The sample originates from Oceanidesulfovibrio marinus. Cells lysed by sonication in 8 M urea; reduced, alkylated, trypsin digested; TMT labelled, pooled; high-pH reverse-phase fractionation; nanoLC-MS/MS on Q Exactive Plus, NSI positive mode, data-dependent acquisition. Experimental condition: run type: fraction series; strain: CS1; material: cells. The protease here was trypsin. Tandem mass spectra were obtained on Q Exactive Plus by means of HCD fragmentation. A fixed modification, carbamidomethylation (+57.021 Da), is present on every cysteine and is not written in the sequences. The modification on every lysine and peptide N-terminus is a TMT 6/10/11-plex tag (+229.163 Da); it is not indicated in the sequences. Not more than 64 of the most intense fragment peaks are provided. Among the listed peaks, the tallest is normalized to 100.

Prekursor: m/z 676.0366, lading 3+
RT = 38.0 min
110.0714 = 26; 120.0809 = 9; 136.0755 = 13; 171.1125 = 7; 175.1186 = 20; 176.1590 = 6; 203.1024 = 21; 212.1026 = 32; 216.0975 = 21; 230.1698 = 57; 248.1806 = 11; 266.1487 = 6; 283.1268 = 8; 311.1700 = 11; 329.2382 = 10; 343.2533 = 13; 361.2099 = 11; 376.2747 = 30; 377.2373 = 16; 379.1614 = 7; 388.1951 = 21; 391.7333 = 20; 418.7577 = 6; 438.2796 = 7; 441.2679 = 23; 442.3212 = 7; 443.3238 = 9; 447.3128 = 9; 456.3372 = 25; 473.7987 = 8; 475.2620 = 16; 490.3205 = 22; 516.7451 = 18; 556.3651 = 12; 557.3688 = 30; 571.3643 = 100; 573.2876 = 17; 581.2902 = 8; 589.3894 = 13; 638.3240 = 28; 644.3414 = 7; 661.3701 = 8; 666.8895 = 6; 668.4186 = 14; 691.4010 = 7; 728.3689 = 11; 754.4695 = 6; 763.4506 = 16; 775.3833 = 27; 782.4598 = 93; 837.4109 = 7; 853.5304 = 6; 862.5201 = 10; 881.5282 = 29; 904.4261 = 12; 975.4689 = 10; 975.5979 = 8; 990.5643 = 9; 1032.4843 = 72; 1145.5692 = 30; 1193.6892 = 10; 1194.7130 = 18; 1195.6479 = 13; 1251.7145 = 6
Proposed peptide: ILDPNVLGAEHYQTAR (confidence 99%)
Mods: only the fixed ones
Calculated monoisotopic mass: 2025.0846 Da
Share of listed intensity explained: 62%
Bonds covered: 13 of 15
Protein match: ATP synthase subunit beta (atpD, A0A6P1ZNR4)
Residues: 351-366
Protein's organism: Oceanidesulfovibrio marinus
Observed mass: 2025.088 Da
Order not fixed by the main ion series: Q13-A15
Identified fragments:
571.3643: b(3)
782.4598: b(5)
1032.4843: y(9)
230.1698: whole tag
212.1026: int PN
1145.5692: y(10)
881.5282: b(6)
638.3240: y(5)
775.3833: y(6)
110.0714: immonium H
456.3372: b(2)
388.1951: y(6) 2+
175.1186: y(1)
516.7451: y(9) 2+
573.2876: y(10) 2+
475.2620: y(4)
668.4186: b(4)
136.0755: immonium Y
343.2533: b(1)
904.4261: y(7)
728.3689: y(13) 2+
311.1700: int PNV
975.4689: y(8)
171.1125: int LG
853.5304: a(6)
754.4695: a(5)
1251.7145: b(10)